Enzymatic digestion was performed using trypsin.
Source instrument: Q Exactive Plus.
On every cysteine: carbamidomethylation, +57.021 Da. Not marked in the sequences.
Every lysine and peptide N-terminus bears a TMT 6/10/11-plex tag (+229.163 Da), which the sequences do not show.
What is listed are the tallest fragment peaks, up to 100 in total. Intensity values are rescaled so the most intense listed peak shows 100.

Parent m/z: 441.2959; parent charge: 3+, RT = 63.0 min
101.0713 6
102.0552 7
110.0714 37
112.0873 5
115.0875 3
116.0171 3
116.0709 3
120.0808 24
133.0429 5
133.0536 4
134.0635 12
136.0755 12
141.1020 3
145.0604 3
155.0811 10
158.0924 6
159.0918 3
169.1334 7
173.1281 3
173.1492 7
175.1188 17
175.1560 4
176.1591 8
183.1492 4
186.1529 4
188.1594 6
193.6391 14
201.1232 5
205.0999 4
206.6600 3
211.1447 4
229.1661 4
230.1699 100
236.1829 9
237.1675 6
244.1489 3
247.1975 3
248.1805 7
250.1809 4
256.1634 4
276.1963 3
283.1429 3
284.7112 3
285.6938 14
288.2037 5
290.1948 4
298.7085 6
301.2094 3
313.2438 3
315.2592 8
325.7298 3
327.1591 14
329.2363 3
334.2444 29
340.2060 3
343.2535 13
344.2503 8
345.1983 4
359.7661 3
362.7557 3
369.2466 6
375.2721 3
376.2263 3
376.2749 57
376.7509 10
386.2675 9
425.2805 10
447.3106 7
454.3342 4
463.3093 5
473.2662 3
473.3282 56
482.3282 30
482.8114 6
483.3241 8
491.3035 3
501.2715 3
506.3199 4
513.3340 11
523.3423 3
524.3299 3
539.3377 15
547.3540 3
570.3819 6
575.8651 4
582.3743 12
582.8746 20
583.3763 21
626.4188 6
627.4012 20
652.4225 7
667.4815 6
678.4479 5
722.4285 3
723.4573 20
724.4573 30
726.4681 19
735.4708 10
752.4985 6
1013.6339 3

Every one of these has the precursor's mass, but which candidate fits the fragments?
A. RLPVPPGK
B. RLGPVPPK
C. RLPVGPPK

C fits best. Ion types: b and y; matched: 7 for A, 11 for B and 14 for C.

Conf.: high
Labelled peaks:
112.0873: imm(R-NH3)
193.6391: b1++
230.1699: whole tag
237.1675: y2++
250.1809: b2++
285.6938: y3++
290.1948: b3-NH3++
298.7085: b3++
376.2749: y1
376.7509: b5++
386.2675: b1
425.2805: b6++
473.3282: y2
482.3282: b2-NH3
570.3819: y3
627.4012: y4
678.4479: b4-NH3
726.4681: y5
735.4708: b5-NH3
752.4985: b5